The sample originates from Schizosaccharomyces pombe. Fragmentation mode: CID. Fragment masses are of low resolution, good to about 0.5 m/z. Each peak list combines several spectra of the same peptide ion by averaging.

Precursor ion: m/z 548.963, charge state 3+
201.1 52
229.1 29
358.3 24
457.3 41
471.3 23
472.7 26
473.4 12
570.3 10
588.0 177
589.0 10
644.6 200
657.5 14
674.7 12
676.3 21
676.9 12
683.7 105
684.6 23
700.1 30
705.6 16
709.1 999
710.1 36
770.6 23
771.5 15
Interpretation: DIELVMAQANVSRAK
Match confidence: 0.90
Monoisotopic mass: 1643.8665 Da | Intensity explained: 79% | Bond coverage: 4 of 14
Annotated peaks: 229.1 = b2, 358.3 = b3, 471.3 = b4, 472.7 = y9(2+), 588.0 = y11(2+), 644.6 = y12(2+), 700.1 = y13-H2O(2+), 709.1 = y13(2+)